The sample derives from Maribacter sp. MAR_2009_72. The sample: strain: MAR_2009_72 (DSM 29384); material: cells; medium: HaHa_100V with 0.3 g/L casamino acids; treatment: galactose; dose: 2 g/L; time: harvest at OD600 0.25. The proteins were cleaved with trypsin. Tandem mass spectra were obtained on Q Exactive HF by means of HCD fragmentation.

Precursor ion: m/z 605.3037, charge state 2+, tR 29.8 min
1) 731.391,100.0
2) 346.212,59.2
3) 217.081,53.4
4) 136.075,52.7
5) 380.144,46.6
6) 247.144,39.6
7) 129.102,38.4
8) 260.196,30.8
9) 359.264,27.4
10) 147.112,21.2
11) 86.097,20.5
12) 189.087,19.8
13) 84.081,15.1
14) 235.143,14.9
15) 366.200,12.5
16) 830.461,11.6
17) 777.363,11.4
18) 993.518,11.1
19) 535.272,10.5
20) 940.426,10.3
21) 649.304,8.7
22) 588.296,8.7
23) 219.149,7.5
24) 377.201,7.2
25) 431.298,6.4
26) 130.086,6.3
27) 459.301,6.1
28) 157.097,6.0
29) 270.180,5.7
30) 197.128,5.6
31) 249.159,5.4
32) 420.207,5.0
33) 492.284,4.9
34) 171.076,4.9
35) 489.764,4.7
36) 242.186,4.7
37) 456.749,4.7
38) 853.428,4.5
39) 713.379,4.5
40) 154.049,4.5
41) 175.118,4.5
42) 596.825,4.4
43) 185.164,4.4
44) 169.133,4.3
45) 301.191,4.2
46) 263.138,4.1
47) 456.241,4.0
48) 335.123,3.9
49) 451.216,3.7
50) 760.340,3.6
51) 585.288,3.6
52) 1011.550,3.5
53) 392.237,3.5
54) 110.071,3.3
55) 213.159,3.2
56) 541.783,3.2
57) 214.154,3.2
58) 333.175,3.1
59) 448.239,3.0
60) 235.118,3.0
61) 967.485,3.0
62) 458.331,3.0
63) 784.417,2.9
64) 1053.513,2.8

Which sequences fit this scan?
SEYVPVSATEK 99%

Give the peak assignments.
y1 = 147.11 | y3 = 377.20 | y4 = 448.24 | y5 = 535.27 | y7 = 731.39 | y7++ = 366.20 | y8 = 830.46 | y9 = 993.52 | b2 = 217.08 | b3 = 380.14 | y1-H2O = 129.10 | y1-NH3 = 130.09 | y7-H2O = 713.38 | a2 = 189.09 | internal-VP-CO = 169.13 | internal-VP = 197.13 | internal-YV-CO = 235.14 | internal-YV = 263.14 | internal-PVSAT = 456.24 | internal-PVSATE = 585.29 | K-NH3 immonium = 84.08 | Y immonium = 136.08

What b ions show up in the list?
b2 and b3.

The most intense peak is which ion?
You are looking at y7 at m/z 731.391, which corresponds to the last 7 residues (PVSATEK), charge 1+.

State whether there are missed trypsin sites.
The peptide contains none.